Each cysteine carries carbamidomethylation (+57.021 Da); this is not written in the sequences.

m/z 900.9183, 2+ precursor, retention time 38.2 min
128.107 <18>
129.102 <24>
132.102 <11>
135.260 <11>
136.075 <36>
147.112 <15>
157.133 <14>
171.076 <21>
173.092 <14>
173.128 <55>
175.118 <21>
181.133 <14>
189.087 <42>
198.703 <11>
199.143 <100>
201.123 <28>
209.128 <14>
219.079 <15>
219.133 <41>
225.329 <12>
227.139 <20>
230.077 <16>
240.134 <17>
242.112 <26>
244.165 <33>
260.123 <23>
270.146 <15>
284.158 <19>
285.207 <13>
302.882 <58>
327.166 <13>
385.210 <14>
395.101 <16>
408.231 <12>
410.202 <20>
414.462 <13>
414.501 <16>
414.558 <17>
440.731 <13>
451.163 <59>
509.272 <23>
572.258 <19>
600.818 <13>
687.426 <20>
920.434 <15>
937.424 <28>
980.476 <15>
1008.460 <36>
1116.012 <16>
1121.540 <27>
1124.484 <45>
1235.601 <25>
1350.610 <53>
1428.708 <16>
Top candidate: [+42.0106]-AISEELDHALNDMTSI, favoured, 80%
Ions assigned: 132.102 y1, 199.143 a2, 201.123 y2-H2O, 209.128 b2-H2O, 219.133 y2, 227.139 b2, 572.258 b5, 937.424 b8, 1008.460 b9, 1121.540 b10, 1350.610 b12

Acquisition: Species: Mus musculus. Heart lysates in RIPA buffer immunoprecipitated with anti-DBT, anti-MCCA or IgG on protein G beads; tryptic peptides analysed label-free by nanoLC C18 on Q Exactive HF, positive ESI, data-dependent acquisition. The sample: genotype: wild type; treatment: anti-MCCA antibody pull-down. Protease used: trypsin. The technique used to fragment the peptides was HCD.